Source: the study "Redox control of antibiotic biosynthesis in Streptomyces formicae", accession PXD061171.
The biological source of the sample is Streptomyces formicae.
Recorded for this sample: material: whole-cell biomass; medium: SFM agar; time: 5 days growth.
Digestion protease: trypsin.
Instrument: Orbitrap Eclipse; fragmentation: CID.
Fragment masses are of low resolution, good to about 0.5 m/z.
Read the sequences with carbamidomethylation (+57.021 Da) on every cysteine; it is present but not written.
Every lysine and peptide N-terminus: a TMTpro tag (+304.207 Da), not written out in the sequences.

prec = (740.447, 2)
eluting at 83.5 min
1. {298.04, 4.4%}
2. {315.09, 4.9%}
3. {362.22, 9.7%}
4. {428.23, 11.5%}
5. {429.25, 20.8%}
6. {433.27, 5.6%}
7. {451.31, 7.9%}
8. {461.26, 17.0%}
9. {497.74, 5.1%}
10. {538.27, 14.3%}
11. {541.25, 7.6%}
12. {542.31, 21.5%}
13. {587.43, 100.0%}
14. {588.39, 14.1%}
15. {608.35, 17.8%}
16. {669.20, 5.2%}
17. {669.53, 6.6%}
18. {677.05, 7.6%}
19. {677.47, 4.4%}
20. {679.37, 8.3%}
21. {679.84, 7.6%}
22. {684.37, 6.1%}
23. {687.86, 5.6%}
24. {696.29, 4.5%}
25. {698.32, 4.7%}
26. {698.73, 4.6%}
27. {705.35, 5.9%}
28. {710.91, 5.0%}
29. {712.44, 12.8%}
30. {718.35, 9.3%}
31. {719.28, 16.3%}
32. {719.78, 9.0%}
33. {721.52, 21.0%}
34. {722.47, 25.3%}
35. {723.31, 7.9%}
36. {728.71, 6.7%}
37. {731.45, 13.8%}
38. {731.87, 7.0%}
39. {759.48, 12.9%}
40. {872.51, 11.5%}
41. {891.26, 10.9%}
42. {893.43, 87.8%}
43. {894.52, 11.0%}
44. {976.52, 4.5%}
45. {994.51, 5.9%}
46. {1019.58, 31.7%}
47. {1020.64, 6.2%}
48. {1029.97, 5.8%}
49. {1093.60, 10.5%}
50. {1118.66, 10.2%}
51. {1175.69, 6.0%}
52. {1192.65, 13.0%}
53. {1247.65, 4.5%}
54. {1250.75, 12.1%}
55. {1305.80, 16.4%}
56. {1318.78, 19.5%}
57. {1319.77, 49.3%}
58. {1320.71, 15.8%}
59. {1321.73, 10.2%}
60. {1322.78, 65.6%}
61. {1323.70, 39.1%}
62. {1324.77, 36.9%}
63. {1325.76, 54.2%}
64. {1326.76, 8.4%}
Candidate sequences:
- GVFIGDTVVLR: almost certain
Modified residues: only the fixed ones
Elemental formula: C62[13C]7H115N15[15N]2O18
Calculated mass: 1478.8782 Da
Matched intensity: 42%
Taxon: Streptomyces formicae
Neutral mass: 1478.879 Da
Marked peaks: b_1 362.22, a_2 433.27, b_2 461.26, y_5 587.43, y_5 iso1 588.39, b_3 608.35, y_6-H2O 684.37, b_4 721.52, precursor-H2O++ 731.45, y_7 759.48, y_8 872.51, b_6 893.43, b_6 iso1 894.52, b_7-H2O 976.52, b_7 994.51, y_9 1019.58, y_9 iso1 1020.64, b_8 1093.60, y_10 1118.66, b_9-NH3 1175.69, b_9 1192.65, b_10 1305.80